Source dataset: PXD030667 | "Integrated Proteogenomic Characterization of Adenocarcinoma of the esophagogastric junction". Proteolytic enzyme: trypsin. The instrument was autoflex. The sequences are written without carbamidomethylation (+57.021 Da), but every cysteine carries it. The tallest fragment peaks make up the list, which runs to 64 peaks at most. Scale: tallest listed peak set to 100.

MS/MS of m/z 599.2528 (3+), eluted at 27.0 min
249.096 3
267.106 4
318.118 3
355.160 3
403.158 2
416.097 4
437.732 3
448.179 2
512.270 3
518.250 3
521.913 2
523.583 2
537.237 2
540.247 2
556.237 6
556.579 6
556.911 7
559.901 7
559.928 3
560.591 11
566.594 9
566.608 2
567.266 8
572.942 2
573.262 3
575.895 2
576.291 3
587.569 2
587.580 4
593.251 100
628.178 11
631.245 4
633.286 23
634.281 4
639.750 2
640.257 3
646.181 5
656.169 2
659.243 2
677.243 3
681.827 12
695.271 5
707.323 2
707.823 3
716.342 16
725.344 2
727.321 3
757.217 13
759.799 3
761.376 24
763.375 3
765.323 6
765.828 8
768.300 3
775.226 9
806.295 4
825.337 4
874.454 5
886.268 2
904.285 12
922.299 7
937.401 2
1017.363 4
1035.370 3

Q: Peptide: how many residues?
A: 14 residues in total.

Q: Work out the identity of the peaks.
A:
y(4): 518.250
y(5): 633.286
y(6): 761.376
y(7): 874.454
y(7)++: 437.732
y(11)++: 681.827
y(12)++: 765.323
y(13)+++: 556.237
b(2): 267.106
b(5): 646.181
b(6): 775.226
b(7): 922.299
b(8): 1035.370
b(10)++: 639.750
b(12)++: 768.300
b(13)++: 825.337
y(9)-NH3++: 567.266
y(12)-H3PO4++: 716.342
b(2)-H2O: 249.096
b(3)-H2O: 416.097
b(5)-H2O: 628.178
b(6)-H3PO4: 677.243
b(6)-H2O: 757.217
b(7)-H2O: 904.285
b(8)-H3PO4: 937.401
b(8)-H2O: 1017.363
b(10)-NH3++: 631.245
b(11)-H2O++: 695.271
b(12)-NH3++: 759.799
parent-H3PO4+++: 566.594
parent-H2O+++: 593.251
b(10)++ isotope: 640.257
y(12)++ isotope: 765.828

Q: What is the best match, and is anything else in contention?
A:
1. EHS[+79.9663]PDEFIKDEQNK | 99%